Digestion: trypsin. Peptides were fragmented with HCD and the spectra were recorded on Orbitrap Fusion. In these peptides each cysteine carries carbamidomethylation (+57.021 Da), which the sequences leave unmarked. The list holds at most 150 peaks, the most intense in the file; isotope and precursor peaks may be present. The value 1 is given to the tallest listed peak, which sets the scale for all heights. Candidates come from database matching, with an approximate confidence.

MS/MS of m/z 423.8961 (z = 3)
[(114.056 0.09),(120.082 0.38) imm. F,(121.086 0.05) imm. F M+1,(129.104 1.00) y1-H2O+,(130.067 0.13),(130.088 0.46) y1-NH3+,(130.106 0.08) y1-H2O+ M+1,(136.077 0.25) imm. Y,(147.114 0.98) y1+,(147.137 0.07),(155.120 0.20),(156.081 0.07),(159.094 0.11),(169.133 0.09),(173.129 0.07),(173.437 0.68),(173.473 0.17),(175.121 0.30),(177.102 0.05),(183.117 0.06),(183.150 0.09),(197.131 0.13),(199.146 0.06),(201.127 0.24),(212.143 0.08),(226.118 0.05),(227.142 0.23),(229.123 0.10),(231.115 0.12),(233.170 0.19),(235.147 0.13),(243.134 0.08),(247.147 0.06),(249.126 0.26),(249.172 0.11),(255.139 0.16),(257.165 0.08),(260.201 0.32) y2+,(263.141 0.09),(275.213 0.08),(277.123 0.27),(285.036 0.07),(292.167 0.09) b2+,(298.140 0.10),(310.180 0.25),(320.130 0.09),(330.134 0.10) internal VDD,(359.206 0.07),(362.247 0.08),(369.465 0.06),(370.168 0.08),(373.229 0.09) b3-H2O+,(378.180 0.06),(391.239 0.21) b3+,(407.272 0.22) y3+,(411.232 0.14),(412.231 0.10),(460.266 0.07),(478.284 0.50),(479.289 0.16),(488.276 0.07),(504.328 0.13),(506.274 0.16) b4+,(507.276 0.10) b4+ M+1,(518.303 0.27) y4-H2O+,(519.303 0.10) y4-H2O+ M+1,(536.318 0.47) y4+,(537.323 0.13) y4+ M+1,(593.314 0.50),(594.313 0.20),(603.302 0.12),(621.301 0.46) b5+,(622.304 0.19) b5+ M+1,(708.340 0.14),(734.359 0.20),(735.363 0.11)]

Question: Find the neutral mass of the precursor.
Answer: From (m/z − 1.00728) × 3 we get 1268.666 Da.

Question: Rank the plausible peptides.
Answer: KYVDDIEFIK
Match confidence: secure, 99%